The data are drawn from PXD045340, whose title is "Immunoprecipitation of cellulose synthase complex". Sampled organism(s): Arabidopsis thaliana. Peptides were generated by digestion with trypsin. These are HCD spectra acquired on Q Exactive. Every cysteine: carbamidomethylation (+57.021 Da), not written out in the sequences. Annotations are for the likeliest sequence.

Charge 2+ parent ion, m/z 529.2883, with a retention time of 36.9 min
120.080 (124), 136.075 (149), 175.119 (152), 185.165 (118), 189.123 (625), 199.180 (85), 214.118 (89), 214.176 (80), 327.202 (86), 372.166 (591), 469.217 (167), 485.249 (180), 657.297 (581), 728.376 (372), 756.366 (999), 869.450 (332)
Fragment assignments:
- 189.123: y2+ +VA
- 372.166: b3+ +YAH
- 485.249: b4+ +I
- 657.297: b6+ +GD
- 756.366: b7+ +V
- 869.450: b8+ +I
- 728.376: a7+
- 136.075: Y immonium
What it could be:
1. YAHIGDVIVA, probability 0.99
Modifications: none
Chemical formula: C49H76N12O14
Cleavages seen: 5 of 9
Termini: one end was not made by the enzyme